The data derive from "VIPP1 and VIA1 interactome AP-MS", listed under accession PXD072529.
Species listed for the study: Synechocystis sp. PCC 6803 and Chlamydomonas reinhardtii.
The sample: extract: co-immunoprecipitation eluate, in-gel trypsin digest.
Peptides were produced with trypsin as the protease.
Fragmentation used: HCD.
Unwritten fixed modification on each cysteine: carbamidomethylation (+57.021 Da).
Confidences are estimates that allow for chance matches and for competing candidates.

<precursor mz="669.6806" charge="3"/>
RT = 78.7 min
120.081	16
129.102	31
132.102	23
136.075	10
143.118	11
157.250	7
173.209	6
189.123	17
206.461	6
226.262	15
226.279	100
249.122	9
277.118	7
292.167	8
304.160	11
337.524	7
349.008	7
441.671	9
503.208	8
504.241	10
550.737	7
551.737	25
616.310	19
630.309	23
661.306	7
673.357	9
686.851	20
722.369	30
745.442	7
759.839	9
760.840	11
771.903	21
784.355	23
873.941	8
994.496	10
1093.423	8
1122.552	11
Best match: IRHEETLDQHLAVFEGL
Match confidence: secure
PTMs: none
Formula: C89H139N25O28
Precursor error: -1.1 ppm
Cleavages seen: 8 of 16
Taxon: Chlamydomonas reinhardtii
Neutral mass: 2006.020 Da
Fragment ions: y_1 132.102; y_2 189.123; b_8 994.496; b_9 1122.552; b_10 2+ 630.309; b_11 2+ 686.851; b_12 2+ 722.369; b_13 2+ 771.903; imm F 120.081